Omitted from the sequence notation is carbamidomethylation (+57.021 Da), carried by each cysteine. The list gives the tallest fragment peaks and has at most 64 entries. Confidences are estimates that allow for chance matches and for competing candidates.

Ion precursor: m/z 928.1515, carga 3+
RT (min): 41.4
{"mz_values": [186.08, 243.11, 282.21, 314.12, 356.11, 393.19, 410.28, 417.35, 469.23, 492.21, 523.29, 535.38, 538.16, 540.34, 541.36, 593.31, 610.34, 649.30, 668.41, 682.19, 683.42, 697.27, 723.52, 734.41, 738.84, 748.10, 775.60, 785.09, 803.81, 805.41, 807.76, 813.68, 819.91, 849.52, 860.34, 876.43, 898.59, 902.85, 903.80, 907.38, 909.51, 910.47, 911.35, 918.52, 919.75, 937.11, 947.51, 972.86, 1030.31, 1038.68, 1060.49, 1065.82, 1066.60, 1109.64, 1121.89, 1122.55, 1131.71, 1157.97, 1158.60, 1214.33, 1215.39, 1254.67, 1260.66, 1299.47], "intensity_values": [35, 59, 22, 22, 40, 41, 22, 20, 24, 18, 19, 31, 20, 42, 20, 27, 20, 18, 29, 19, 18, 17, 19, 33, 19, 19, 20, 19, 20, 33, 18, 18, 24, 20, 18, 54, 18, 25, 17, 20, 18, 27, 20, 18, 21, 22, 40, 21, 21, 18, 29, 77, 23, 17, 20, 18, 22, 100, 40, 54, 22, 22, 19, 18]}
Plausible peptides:
#1 NAGLLAIANALEENKEALAAANQVDMK | 99%
Chemical formula: C118H200N34O41S
Calculated monoisotopic mass: 2781.4331 Da
Precursor mass error: -0.2 ppm
Explained intensity: 51%
Bond coverage: 18 of 26
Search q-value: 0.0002
Order not fixed by the main ion series: N1-A2, L11-K15, N22-Q23, D25-K27
Annotated peaks: b2 (186.08) | b3 (243.11) | b4 (356.11) | y3 (393.19) | b5 (469.23) | y4 (492.21) | b6-NH3 (523.29) | b6 (540.34) | y18³⁺ (649.30) | y6 (734.41) | y7 (805.41) | y8 (876.43) | b10 (909.51) | b18²⁺ (918.52) | y9 (947.51) | y18²⁺ (972.86) | y19²⁺ (1030.31) | y10 (1060.49) | y20²⁺ (1065.82) | y21²⁺ (1122.55) | y11 (1131.71) | y22²⁺ (1157.97) | y23²⁺ (1214.33) | y12 (1260.66) | y25²⁺ (1299.47)

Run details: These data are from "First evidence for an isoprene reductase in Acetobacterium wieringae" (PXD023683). Conditions of this sample: organism: enrichment culture (Acetobacterium wieringae and Comamonas sp.); material: cells; medium: H2/bicarbonate minimal medium; treatment: isoprene; time: 10 days. enzyme=trypsin. Instrument = Orbitrap Fusion Lumos; fragmentation = HCD. MS2 resolution: low (0.5 m/z tolerance).